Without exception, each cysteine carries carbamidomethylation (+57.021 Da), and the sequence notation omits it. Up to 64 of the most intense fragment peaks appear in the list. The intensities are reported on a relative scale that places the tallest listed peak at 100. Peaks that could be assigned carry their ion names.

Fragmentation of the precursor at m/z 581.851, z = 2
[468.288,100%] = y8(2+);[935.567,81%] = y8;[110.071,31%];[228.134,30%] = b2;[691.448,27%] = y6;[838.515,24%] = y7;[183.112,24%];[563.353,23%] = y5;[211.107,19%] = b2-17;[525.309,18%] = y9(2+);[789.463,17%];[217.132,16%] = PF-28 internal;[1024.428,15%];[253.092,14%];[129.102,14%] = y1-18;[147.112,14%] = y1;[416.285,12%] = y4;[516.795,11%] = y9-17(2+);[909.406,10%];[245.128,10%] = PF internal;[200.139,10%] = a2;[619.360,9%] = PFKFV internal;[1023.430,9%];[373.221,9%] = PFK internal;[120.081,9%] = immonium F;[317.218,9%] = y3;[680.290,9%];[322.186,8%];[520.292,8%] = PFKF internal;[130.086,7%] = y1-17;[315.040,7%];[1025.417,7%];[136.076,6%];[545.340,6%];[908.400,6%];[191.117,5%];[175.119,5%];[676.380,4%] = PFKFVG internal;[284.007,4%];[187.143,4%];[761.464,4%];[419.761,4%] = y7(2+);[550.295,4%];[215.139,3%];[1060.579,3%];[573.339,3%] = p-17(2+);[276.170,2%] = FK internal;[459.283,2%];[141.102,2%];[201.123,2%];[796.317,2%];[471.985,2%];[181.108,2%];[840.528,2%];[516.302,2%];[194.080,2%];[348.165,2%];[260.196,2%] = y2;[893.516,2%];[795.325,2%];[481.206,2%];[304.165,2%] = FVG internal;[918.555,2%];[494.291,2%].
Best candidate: LNPFKFVGLK, probability 0.99
Modifications: none
Elemental formula: C58H91N13O12
Calculated monoisotopic mass: 1161.6910 Da
Intensity explained: 68%
Cleavages seen: 9 of 9
Protein match: Snurportin-1 (SNUPN, O95149)
Residues: 224-233
Observed mass: 1161.687 Da
Stretches of unproven order: none

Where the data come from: This sample is of Homo sapiens origin. The peptides result from digestion with trypsin. Method used for fragmentation: HCD.